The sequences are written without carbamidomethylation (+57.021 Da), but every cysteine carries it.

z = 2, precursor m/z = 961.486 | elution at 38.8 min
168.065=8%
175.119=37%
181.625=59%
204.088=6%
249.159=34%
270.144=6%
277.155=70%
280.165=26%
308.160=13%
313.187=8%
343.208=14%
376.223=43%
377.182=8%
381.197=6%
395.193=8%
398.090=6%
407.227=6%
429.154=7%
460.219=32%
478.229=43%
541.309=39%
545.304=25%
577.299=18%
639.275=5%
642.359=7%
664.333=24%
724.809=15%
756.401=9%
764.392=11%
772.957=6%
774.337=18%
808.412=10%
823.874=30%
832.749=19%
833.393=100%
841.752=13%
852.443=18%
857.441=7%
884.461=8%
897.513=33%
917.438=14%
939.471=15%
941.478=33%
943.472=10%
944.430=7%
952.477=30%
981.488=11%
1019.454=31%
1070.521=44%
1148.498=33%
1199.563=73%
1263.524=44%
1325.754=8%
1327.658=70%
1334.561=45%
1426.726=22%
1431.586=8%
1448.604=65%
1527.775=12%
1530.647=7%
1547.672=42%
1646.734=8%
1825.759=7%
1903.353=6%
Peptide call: [Gln->pyro-Glu]-QPVSTVKEEGQNTPTPAR
Assignment confidence: 99%
Modifications: cyclisation to pyroglutamate on the N-terminus
Formula: C81H132N24O30
Theoretical neutral mass: 1920.9541 Da
Matched intensity: 39%
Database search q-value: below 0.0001
From protein: MKI67 FHA domain-interacting nucleolar phosphoprotein (Nifk, G3H134)
Position in protein: 291-308
Measured neutral mass: 1920.957 Da
Assignments: y1 at 175.119, internal TPA at 270.144, a3 at 280.165, b3 at 308.160, y3 at 343.208, b4-H2O at 377.182, b4 at 395.193, b5-H2O at 478.229, y5 at 541.309, b6-H2O at 577.299, y6 at 642.359, y12 2+ at 664.333, y7 at 756.401, y14 2+ at 764.392, b8 at 852.443, y16 2+ at 857.441, y8 at 884.461, y9 at 941.478, parent-H2O 2+ at 952.477, b9 at 981.488, y10 at 1070.521, y11 at 1199.563, y12 at 1327.658, y13 at 1426.726, y14 at 1527.775

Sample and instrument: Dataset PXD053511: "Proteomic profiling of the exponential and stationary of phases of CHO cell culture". The sample originates from Cricetulus griseus. The protease used was trypsin. Mass spectrometer Orbitrap Eclipse, fragmentation HCD.